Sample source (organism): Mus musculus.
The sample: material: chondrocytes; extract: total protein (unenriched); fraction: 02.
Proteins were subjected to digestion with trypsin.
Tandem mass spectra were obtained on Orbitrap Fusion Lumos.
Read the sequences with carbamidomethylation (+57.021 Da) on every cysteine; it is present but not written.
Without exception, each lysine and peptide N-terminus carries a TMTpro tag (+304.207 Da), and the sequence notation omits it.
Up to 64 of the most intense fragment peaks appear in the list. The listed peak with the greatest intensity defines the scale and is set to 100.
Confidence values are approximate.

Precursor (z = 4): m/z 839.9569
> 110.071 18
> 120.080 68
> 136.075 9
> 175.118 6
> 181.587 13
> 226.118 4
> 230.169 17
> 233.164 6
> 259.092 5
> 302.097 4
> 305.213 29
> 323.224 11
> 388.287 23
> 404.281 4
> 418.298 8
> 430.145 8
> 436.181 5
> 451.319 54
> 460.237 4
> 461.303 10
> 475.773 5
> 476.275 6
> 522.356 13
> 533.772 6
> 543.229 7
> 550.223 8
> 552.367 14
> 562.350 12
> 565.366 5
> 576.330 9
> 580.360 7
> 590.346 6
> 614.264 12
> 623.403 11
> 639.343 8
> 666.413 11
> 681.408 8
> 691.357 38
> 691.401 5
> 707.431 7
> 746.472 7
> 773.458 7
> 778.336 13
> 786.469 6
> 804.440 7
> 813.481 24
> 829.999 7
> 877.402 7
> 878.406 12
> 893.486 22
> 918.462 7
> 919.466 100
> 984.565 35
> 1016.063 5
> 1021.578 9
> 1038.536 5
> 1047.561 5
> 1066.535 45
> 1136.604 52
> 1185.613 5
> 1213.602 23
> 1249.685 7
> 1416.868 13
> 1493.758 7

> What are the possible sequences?
GVDDLDFFIGDEAIEKPTYATK
Probability: 0.99
Not ruled out: none in contention

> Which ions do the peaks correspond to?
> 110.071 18 none
> 120.080 68 imm F
> 136.075 9 imm Y
> 175.118 6 none
> 181.587 13 none
> 226.118 4 none
> 230.169 17 none
> 233.164 6 none
> 259.092 5 none
> 302.097 4 int. GDE
> 305.213 29 tag ion
> 323.224 11 none
> 388.287 23 none
> 404.281 4 none
> 418.298 8 none
> 430.145 8 none
> 436.181 5 none
> 451.319 54 y1
> 460.237 4 none
> 461.303 10 b2
> 475.773 5 none
> 476.275 6 none
> 522.356 13 none
> 533.772 6 none
> 543.229 7 none
> 550.223 8 none
> 552.367 14 y2
> 562.350 12 int. EK
> 565.366 5 none
> 576.330 9 b3
> 580.360 7 none
> 590.346 6 none
> 614.264 12 none
> 623.403 11 y3
> 639.343 8 none
> 666.413 11 none
> 681.408 8 none
> 691.357 38 b4
> 691.401 5 none
> 707.431 7 none
> 746.472 7 int. AIEK
> 773.458 7 y8++
> 778.336 13 none
> 786.469 6 y4
> 804.440 7 b5
> 813.481 24 none
> 829.999 7 y9++
> 877.402 7 none
> 878.406 12 none
> 893.486 22 none
> 918.462 7 none
> 919.466 100 b6
> 984.565 35 y6
> 1016.063 5 y13++
> 1021.578 9 none
> 1038.536 5 a7
> 1047.561 5 none
> 1066.535 45 b7
> 1136.604 52 none
> 1185.613 5 a8
> 1213.602 23 b8
> 1249.685 7 none
> 1416.868 13 y7
> 1493.758 7 none

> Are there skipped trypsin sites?
No missed sites.

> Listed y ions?
y1, y2, y3, y4, y6, y7, y8, y9 and y13.